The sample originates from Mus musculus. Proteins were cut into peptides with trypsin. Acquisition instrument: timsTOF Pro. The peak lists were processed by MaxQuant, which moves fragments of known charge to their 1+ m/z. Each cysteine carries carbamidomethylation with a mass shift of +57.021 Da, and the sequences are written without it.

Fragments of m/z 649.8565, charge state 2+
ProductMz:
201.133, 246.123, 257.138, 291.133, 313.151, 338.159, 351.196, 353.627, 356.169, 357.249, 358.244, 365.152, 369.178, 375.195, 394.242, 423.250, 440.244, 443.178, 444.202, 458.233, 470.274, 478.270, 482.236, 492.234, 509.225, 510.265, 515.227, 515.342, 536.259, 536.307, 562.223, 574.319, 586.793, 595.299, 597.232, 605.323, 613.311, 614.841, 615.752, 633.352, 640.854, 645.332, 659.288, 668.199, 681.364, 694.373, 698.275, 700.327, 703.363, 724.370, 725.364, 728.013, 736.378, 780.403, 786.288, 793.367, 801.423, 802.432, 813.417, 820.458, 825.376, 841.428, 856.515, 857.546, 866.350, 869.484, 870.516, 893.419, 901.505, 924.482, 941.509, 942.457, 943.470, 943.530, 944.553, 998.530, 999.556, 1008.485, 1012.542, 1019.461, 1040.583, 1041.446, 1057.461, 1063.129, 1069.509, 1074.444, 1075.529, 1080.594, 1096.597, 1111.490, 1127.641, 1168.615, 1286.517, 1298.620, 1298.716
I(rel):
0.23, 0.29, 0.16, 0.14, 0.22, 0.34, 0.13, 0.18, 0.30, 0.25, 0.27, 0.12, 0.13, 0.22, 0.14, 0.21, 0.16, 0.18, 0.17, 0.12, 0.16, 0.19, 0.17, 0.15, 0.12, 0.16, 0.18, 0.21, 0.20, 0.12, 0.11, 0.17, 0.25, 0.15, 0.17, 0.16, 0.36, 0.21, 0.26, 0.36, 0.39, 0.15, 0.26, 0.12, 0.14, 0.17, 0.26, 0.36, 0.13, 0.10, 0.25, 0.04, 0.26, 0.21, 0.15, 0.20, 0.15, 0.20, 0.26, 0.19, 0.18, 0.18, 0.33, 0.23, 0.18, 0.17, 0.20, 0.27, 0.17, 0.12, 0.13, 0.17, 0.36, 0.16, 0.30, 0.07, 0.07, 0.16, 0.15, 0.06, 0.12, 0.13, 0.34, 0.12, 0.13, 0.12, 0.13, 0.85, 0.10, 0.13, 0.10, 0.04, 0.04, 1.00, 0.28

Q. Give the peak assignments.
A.
- y10, 1080.594
- prec-H2O++, 640.854
- b6, 613.311
- b7, 700.327
- b3-H2O, 338.159
- y8, 856.515
- b3, 356.169
- b8, 813.417
- y3, 357.249
- b9, 942.457
- y9, 943.530
- y11-H2O++, 605.323
- b6-H2O, 595.299

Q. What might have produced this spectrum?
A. AFHSAVSLEPIK
Reliability: very high
Runners-up: -

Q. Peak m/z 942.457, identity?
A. m/z 942.457 corresponds to b9, i.e. the first 9 residues (AFHSAVSLE), charge 1+.

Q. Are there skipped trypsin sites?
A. No missed cleavages.